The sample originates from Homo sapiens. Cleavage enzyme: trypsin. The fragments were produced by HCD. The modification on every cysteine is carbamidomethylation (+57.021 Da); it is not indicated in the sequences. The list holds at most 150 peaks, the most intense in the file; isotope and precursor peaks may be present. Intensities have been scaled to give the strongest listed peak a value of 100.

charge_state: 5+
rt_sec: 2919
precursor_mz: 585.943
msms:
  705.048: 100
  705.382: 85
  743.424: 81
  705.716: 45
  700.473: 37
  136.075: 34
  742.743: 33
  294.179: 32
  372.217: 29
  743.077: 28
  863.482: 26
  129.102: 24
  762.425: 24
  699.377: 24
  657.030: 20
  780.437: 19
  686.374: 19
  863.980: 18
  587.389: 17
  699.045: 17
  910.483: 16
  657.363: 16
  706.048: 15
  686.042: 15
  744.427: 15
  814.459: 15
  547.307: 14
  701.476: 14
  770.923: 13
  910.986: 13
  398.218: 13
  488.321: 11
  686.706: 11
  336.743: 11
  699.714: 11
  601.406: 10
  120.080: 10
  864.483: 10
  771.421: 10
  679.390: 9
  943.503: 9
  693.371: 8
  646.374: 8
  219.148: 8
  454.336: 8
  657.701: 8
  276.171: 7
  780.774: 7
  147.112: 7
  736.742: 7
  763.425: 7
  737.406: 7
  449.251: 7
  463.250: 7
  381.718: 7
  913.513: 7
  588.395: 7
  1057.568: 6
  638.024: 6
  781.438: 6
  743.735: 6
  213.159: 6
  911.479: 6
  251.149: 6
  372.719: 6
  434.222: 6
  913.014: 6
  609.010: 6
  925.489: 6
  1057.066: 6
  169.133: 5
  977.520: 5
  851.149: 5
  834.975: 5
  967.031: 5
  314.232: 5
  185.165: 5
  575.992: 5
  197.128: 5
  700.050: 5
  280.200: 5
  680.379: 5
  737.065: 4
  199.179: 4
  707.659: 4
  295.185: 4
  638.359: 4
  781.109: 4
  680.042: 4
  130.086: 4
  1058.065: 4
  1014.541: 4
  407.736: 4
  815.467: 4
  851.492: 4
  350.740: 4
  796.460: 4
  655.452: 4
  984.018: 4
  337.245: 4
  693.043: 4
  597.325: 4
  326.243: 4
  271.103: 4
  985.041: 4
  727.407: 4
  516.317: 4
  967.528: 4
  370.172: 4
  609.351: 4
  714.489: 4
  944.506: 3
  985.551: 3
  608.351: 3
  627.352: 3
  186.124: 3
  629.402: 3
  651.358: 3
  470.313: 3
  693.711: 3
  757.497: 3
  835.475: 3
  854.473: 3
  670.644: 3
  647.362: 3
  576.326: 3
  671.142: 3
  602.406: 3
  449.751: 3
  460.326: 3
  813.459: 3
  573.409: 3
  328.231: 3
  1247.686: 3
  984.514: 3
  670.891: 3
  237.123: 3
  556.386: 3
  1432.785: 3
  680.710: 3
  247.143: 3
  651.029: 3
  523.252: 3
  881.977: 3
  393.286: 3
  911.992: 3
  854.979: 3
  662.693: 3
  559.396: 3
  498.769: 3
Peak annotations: F immonium at 120.08 | y1-18 at 129.10 | y1-17 at 130.09 | Y immonium at 136.08 | y1 at 147.11 | internal LV-28 at 185.17 | internal GK at 186.12 | internal LV at 213.16 | a2 at 219.15 | b2 at 247.14 | y2-18 at 276.17 | y2 at 294.18 | y2 iso1 at 295.19 | internal LVL at 326.24 | b6^2+ at 350.74 | internal KLVL at 454.34 | a4 at 460.33 | b4-18 at 470.31 | b4 at 488.32 | y4 at 523.25 | y15^3+ at 575.99 | y15^3+ iso1 at 576.33 | y16^3+ at 609.01 | y10^2+ at 627.35 | y17^3+ at 638.02 | y17^3+ iso1 at 638.36 | y18^3+ at 657.03 | y18^3+ iso1 at 657.36 | y18^3+ iso2 at 657.70 | y19^3+ at 686.04 | y19^3+ iso1 at 686.37 | y19^3+ iso2 at 686.71 | b6 at 700.47 | b6 iso1 at 701.48 | y20^3+ at 705.05 | y20^3+ iso1 at 705.38 | y20^3+ iso2 at 705.72 | y20^3+ iso3 at 706.05 | y12^2+ at 727.41 | y21^3+ at 742.74 | y21^3+ iso1 at 743.08 | y13^2+ at 770.92 | y13^2+ iso1 at 771.42 | y22^3+ at 780.44 | y22^3+ iso1 at 780.77 | y22^3+ iso2 at 781.11 | y22^3+ iso3 at 781.44 | y23^3+ at 813.46 | y14^2+ at 834.98 | y14^2+ iso1 at 835.48 | y24^3+ at 851.15 | y15-18^2+ at 854.47 | y15-18^2+ iso1 at 854.98 | y15^2+ at 863.48 | y15^2+ iso1 at 863.98 | y15^2+ iso2 at 864.48 | y16^2+ at 913.01 | y16^2+ iso1 at 913.51 | y18^2+ at 985.04 | y18^2+ iso1 at 985.55 | y20^2+ at 1057.07 | y20^2+ iso1 at 1057.57 | y20^2+ iso2 at 1058.07
Candidates, best first: {"VFKLVLLGSGSVGKSSLALRYVKNDFK": "99%"}
Mods: none
Molecular formula: C136H225N35O36
Calculated mass: 2924.6851 Da
Intensity explained: 57%
Species: Homo sapiens
Precursor neutral mass: 2924.679 Da
Residues the ladder does not order: V1-F2, S16-L17, A18-K23, N24-D25